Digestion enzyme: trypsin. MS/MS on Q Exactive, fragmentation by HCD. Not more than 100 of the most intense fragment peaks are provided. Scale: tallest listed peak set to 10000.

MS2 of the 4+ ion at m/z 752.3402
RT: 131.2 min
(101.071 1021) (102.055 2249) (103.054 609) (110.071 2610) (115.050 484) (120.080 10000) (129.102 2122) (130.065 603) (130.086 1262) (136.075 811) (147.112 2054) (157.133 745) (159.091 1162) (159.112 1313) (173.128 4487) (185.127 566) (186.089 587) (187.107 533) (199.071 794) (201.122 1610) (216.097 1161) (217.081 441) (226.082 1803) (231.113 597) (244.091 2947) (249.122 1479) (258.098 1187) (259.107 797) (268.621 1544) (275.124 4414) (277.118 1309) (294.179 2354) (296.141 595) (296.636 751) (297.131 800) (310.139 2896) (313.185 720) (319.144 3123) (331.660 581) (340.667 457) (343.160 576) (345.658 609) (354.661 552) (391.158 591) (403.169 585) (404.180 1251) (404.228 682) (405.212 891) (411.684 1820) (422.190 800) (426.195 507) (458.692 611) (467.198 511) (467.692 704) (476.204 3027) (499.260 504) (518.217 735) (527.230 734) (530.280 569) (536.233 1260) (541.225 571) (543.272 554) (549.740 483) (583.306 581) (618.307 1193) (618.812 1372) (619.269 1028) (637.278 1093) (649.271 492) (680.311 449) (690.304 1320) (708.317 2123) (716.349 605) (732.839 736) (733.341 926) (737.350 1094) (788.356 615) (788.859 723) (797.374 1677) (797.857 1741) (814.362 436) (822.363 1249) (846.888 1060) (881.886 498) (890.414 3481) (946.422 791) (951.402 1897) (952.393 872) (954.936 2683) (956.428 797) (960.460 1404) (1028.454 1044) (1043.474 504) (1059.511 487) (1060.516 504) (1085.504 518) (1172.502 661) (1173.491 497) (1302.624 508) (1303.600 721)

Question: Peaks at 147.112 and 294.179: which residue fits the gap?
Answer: Gap 147.067: phenylalanine (F), residue mass 147.068.

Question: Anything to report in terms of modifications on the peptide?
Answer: No, there is none to report.

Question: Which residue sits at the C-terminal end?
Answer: K, lysine.

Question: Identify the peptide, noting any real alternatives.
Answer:
1. HHFNTANEFESVENDLRNDWEQFK	99%

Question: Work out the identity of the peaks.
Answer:
120.08  immonium F
275.12  b2
890.41  y14++
319.14  b5++
476.20  b8++
244.09  int. NE
310.14  b5-H2O++
954.94  y15++
110.07  immonium H
294.18  y2
102.06  immonium E
708.32  b6
129.10  y1-H2O
147.11  y1
951.40  b8
411.68  b7++
226.08  int. NE-H2O
797.37  y12++
268.62  b4++
249.12  int. EF-CO
618.81  y9++ isotope
690.30  b6-H2O
159.11  int. SV-CO
277.12  int. EF
130.09  y1-NH3
536.23  b4
404.18  b3-H2O
822.36  b7
618.31  y9++
159.09  immonium W
216.10  int. NT
737.35  y5
637.28  b5
846.89  y13++
1028.45  y16++
619.27  b5-H2O
101.07  immonium Q
733.34  y11++ isotope
405.21  y3-NH3
422.19  b3
259.11  int. EF-H2O
199.07  int. ES-H2O
946.42  y15-NH3++
732.84  y11++
518.22  b4-H2O
788.86  y12-NH3++
467.69  b8-NH3++
404.23  y3-H2O
788.36  y12-H2O++
345.66  b6-H2O++
391.16  int. NEF
403.17  b7-NH3++
343.16  int. VEN
541.23  b9-NH3++
354.66  b6++
187.11  int. SV
467.20  b8-H2O++
499.26  int. NDLR
649.27  b11-NH3++
549.74  b9++
217.08  int. ES

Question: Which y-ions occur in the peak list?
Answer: y1, y2, y5, y9, y11, y12, y13, y14, y15 and y16.

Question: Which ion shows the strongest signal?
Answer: The signal at m/z 120.080 corresponds to immonium F, namely the immonium ion of phenylalanine.

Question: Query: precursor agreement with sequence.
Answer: We calculate m/z 752.3405, so the error is -0.4 ppm.